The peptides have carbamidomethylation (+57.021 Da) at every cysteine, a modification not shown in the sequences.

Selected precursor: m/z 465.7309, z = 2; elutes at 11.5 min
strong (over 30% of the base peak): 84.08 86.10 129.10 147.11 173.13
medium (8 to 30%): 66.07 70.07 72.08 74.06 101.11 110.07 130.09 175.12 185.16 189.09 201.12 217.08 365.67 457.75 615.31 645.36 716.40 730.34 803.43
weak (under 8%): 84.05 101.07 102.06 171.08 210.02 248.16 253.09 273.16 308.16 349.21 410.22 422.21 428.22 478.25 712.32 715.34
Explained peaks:
| m/z | ion |
|---|---|
| 147.11 | y1 |
| 248.16 | y2 |
| 349.21 | y3 |
| 478.25 | y4 |
| 615.31 | y5 |
| 308.16 | y5^2 |
| 730.34 | y6 |
| 365.67 | y6^2 |
| 422.21 | y7^2 |
| 201.12 | b2 |
| 129.10 | y1-H2O |
| 130.09 | y1-NH3 |
| 173.13 | a2 |
| 253.09 | internal-DH |
| 74.06 | immonium T |
| 84.05 | immonium E-H2O |
| 84.08 | immonium K-NH3 |
| 86.10 | immonium L/I |
| 101.11 | immonium K |
| 102.06 | immonium E |
| 110.07 | immonium H |
Best candidate: SLDHETTK
Confidence: 99%
Mods: none | Calculated monoisotopic mass: 929.4454 Da | Precursor error: +2.0 ppm | Protein: Protocadherin Fat 1 (FAT1, Q14517) | Protein's organism: Homo sapiens | Observed mass: 929.447 Da | Order taken from the database: none

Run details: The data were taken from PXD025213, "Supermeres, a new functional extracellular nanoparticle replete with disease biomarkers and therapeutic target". The sample under study is from Homo sapiens. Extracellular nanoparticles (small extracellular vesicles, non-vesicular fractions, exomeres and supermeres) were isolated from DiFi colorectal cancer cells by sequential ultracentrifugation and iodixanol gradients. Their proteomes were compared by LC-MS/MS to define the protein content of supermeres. The protein sample was treated with trypsin for digestion. Instrument used: Q Exactive Plus. Fragmentation used: HCD.